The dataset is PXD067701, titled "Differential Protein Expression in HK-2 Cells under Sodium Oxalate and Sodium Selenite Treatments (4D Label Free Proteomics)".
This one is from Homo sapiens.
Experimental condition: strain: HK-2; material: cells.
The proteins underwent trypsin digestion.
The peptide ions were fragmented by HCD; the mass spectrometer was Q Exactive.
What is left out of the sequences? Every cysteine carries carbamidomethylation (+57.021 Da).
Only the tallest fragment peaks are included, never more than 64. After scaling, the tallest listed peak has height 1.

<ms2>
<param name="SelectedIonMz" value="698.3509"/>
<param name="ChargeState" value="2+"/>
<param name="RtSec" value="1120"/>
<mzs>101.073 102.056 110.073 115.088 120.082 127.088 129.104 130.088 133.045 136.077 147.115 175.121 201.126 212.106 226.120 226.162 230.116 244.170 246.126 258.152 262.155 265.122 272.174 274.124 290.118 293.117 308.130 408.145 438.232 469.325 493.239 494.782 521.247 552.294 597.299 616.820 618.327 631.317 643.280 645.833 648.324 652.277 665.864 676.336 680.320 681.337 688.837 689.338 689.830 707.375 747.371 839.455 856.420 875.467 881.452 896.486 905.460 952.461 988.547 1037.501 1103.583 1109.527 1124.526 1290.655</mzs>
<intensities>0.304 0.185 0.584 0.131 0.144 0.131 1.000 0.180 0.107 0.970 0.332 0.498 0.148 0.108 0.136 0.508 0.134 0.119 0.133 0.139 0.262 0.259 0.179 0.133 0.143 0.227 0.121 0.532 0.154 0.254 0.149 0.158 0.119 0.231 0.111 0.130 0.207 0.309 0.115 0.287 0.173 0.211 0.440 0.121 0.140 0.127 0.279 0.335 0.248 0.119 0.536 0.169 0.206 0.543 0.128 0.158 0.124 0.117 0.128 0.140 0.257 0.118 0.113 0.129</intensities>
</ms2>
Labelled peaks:
- 102.056: imm. E
- 136.077: imm. Y
- 175.121: y1
- 262.155: y2
- 265.122: a2
- 293.117: b2
- 408.145: b3
- 494.782: y8²⁺
- 552.294: y9²⁺
- 616.820: y10²⁺
- 618.327: y5
- 631.317: b5-H2O
- 689.338: precursor-H2O²⁺
- 689.830: precursor-NH3²⁺
- 747.371: y6
- 875.467: y7
- 988.547: y8
- 1103.583: y9
Possible sequences: {"YEDIKENLESR": 0.99}
Modified residues: none | Elemental formula: C59H94N16O23 | Error: +13.9 ppm | Cleavages seen: 8 of 10 | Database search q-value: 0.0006 | Protein match: 3-mercaptopyruvate sulfurtransferase (MPST, P25325) | Position in protein: 166-176 | Cleavage: one end was not made by the enzyme | Residues the ladder does not order: N7-E9